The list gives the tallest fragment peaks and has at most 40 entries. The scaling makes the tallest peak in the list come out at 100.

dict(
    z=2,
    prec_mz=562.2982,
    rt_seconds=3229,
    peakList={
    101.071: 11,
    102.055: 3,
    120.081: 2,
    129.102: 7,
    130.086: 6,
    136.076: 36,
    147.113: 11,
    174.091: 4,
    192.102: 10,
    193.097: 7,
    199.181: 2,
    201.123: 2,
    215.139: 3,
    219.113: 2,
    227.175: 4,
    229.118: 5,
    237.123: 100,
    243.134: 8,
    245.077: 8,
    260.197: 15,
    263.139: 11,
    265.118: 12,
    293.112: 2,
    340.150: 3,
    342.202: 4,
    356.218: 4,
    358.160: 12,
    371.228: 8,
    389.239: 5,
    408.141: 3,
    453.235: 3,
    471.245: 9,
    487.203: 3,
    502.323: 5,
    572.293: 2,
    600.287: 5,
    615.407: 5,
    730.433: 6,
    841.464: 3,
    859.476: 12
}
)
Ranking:
1. TYEDLLEIK | 99%
Mods: none; Molecular formula: C51H82N10O18; Calculated mass: 1122.5809 Da; Precursor error: +0.9 ppm; Source protein: DNA-directed RNA polymerase subunit alpha (rpoA, Q31L30); Residues: 274-282; Organism: Synechococcus elongatus; Cleavage: one end was not made by the enzyme
Assignments:
237.123 → a2
136.076 → Y immonium
260.197 → y2
859.476 → y7
265.118 → b2
358.160 → internal EDL
147.113 → y1
471.245 → internal EDLL
243.134 → internal LE
371.228 → y3-18
245.077 → internal ED
129.102 → y1-18
730.433 → y6
130.086 → y1-17
615.407 → y5
229.118 → internal DL
389.239 → y3
502.323 → y4
356.218 → internal LLE
342.202 → internal DLL
227.175 → internal LL
340.150 → internal EDL-18
408.141 → internal YED
841.464 → y7-18
102.055 → E immonium
215.139 → internal LE-28
201.123 → internal DL-28
199.181 → internal LL-28
293.112 → internal YE

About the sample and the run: Species sampled: Synechococcus elongatus PCC 7942 = FACHB-805. Isolated thylakoid membranes digested in-solution with trypsin (Rapigest, ammonium bicarbonate), C18 StageTip desalting; nanoLC-MS/MS on a Q Exactive in data-dependent top-10 mode; label-free quantification in Progenesis QI. Conditions of this sample: strain: PCC 7942; material: isolated thylakoid membranes; genotype: wild type; medium: BG11; treatment: growth light (40 µmol photons m-2 s-1); time: 14 days. Digestion of the proteins employed trypsin. Instrument = Q Exactive.